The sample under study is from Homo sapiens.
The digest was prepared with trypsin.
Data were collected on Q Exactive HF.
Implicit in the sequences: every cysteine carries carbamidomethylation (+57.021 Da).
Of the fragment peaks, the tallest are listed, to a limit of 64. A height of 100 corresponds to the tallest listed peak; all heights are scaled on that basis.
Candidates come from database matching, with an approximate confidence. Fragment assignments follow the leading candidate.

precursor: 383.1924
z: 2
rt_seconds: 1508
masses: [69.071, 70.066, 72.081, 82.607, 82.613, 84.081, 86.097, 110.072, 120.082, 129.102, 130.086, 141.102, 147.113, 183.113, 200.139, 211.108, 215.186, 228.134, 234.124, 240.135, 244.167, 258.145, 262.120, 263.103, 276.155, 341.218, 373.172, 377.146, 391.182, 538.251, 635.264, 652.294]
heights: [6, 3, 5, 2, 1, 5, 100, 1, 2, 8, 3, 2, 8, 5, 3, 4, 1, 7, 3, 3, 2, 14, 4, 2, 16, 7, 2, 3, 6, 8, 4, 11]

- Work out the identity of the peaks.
  276.155: y3+ +VTG, 391.182: y4+ +D, 538.251: y5+ +F, 652.294: y6+ +N, 228.134: b2+ +IN, 258.145: y3-H2O+, 373.172: y4-H2O+, 635.264: y6-NH3+, 211.108: b2-NH3+, 200.139: a2+, 234.124: int. NF-CO, 262.120: int. NF, 263.103: int. FD, 377.146: int. NFD, 72.081: immonium V, 86.097: immonium L/I, 120.082: immonium F

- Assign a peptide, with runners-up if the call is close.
  * INFDVTG (confidence 95%)

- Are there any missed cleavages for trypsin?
  There are none.